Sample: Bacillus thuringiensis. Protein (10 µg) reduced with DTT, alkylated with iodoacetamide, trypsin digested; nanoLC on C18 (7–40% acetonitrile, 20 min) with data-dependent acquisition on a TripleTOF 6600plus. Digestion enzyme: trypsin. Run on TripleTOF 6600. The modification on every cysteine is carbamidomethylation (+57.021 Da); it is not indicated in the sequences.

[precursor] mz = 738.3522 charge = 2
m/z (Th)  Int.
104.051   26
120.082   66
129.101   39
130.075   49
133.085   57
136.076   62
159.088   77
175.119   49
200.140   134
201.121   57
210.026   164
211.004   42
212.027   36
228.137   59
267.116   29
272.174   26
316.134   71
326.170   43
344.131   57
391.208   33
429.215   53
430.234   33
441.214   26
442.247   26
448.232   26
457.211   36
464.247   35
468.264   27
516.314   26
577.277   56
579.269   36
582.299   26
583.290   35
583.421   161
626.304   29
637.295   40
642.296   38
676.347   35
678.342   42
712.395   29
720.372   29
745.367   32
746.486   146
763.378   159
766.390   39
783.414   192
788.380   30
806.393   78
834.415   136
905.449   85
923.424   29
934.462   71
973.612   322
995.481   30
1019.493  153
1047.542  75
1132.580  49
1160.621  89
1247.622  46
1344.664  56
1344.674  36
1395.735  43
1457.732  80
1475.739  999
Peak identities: 175.119 y1, 448.232 y4, 577.277 y5, 676.347 y6, 763.378 y7, 834.415 y8, 905.449 y9, 1019.493 y10, 1132.580 y11, 1247.622 y12, 1344.664 y13, 344.131 b3, 457.211 b4, 642.296 b6, 745.367 y7-H2O, 316.134 a3, 429.215 a4, 326.170 int PDL, 104.051 M immonium
Suggested sequence: MPDLNAASVEAAMR (confidence 99%)
Mods: none | Chemical formula: C60H102N18O21S2 | Theoretical neutral mass: 1474.6908 Da | Error: -0.7 ppm | Intensity explained: 24% | Bonds covered: 11 of 13 | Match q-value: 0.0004 | Species: Bacillus thuringiensis